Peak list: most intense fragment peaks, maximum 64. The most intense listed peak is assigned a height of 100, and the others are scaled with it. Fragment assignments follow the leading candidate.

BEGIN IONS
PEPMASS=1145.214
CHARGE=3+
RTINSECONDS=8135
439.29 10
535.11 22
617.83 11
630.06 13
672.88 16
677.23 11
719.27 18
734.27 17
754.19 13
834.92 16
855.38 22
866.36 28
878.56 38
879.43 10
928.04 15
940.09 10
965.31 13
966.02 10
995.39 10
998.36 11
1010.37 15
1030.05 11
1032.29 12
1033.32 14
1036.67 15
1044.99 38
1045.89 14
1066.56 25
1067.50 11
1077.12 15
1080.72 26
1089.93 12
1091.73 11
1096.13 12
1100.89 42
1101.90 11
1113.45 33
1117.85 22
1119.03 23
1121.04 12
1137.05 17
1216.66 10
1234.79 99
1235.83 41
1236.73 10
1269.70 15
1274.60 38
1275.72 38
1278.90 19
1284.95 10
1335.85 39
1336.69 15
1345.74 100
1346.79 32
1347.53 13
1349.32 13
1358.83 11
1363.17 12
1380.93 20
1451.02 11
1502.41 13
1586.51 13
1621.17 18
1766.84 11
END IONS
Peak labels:
| m/z | ion |
|---|---|
| 1345.74 | b11 |
| 1234.79 | y14 |
| 1100.89 | b19^2 |
| 1235.83 | y14 iso1 |
| 1335.85 | y15 |
| 1274.60 | b10 |
| 1044.99 | y22^2 |
| 1275.72 | b10 iso1 |
| 878.56 | y10 |
| 1346.79 | b11 iso1 |
| 866.36 | b6 |
| 1080.72 | y23^2 |
| 1066.56 | y12 |
| 535.11 | y5 |
| 1278.90 | b23^2 |
| 719.27 | b5 |
| 734.27 | y8 |
| 1010.37 | b8 |
| 928.04 | b16^2 |
| 1336.69 | y15 iso1 |
| 1269.70 | b23-H2O^2 |
| 965.31 | y11 |
| 1349.32 | y28-H2O^2 |
| 1067.50 | y12 iso1 |
| 617.83 | y14^2 |
| 1091.73 | b19-H2O^2 |
| 677.23 | y7 |
| 1216.66 | y14-H2O |
| 879.43 | y10 iso1 |
| 1284.95 | y27^2 |
| 940.09 | y20^2 |
Peptide: [TMT6plex]-TDMAAFGSTYAPLLDADETPATSGSGAASTTAR
Confidence: fairly confident
Elemental formula: C142[13C]4H230N37[15N]O55S | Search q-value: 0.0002 | Species: Paratrimastix pyriformis | Observed mass: 3432.620 Da | Order not shown by the fragments: T1-A5, G7-S8, T9-Y10, P12-L13, L14-A16, D17-E18, P20-A21, G24-S25, S29-R33

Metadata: Taxonomy: Paratrimastix pyriformis. Recorded for this sample: material: cells; tmt channels: differential centrifugation subcellular fractions (LOPIT). Protease: trypsin. Spectra from Orbitrap Fusion, fragmentation method CID. Fragments were measured at unit resolution, so match them within 0.5 m/z.